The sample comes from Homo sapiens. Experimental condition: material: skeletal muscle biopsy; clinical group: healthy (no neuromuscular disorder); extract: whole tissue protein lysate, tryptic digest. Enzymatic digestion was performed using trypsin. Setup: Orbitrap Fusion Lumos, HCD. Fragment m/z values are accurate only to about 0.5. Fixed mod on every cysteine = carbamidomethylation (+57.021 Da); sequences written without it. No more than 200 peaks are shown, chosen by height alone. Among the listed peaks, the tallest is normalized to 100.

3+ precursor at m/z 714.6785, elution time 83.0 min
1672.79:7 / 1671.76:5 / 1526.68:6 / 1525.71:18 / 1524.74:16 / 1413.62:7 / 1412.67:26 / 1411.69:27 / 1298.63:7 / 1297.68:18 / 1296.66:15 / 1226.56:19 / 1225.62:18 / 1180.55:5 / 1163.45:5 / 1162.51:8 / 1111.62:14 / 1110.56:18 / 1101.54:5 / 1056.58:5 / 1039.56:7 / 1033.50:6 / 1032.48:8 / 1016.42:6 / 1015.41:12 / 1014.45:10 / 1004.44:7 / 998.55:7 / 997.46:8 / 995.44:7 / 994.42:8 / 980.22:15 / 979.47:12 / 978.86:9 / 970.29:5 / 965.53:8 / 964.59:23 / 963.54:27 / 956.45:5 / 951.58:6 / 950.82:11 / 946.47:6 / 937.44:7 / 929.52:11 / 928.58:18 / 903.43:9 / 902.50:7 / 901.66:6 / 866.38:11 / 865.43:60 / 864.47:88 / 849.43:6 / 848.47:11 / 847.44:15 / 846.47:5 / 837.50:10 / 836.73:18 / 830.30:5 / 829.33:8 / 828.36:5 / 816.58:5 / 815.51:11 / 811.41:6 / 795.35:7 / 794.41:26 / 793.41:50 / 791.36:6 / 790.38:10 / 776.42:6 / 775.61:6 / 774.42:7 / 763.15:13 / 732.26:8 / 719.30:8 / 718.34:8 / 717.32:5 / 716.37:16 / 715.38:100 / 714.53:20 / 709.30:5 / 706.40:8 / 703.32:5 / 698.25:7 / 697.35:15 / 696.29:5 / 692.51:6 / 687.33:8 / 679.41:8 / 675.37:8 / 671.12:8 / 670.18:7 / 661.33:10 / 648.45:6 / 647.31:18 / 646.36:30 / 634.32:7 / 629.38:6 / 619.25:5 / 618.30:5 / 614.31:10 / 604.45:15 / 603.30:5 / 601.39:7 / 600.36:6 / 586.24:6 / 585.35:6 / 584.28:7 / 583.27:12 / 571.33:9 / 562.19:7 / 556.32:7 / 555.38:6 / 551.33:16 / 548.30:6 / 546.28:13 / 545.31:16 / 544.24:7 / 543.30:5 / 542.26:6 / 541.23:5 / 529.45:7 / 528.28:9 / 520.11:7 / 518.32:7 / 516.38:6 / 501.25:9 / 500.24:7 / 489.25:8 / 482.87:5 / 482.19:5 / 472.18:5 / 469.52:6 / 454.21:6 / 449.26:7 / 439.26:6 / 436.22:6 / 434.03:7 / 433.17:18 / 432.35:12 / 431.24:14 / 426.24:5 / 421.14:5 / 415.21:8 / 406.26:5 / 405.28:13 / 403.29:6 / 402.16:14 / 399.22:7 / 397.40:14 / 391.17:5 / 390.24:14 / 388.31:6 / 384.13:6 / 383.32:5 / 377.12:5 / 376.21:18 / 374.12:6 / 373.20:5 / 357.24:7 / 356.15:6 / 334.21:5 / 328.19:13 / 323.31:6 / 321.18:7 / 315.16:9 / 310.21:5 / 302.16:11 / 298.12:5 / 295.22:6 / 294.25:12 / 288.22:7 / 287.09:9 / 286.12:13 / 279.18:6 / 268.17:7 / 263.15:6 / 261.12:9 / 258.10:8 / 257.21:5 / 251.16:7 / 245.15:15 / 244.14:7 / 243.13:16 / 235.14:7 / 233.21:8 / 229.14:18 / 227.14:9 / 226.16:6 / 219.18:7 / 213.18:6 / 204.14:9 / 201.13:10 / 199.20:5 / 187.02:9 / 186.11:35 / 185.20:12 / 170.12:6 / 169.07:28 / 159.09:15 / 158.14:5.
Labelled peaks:
294.25 → y2+
431.24 → y3+
545.31 → y4+
646.36 → y5+
793.41 → y6+
397.40 → y6++
864.47 → y7+
963.54 → y8+
1110.56 → y9+
1225.62 → y10+
1296.66 → y11+
1411.69 → y12+
706.40 → y12++
1524.74 → y13+
763.15 → y13++
1671.76 → y14+
836.73 → y14++
950.82 → y16++
979.47 → y17++
186.11 → b2+
243.13 → b3+
618.30 → b6+
1032.48 → b10+
675.37 → b13++
528.28 → y4-NH3+
629.38 → y5-NH3+
776.42 → y6-NH3+
946.47 → y8-NH3+
169.07 → b2-NH3+
454.21 → b5-NH3+
828.36 → b8-H2O+
829.33 → b8-NH3+
1014.45 → b10-H2O+
158.14 → a2+
847.44 → y7-NH3+ or b16-H2O++
794.41 → y6+ isotope
830.30 → b8-NH3+ isotope
865.43 → y7+ isotope
1033.50 → b10+ isotope
1111.62 → y9+ isotope
1412.67 → y12+ isotope
1525.71 → y13+ isotope
Rank 1: GQGPMFLDADFVAFTNHFK
Confidence in the match: almost certain, 99%
PTMs: none
Molecular formula: C100H140N24O27S
Calculated monoisotopic mass: 2141.0040 Da
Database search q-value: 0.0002
Species: Homo sapiens
Observed mass: 2141.014 Da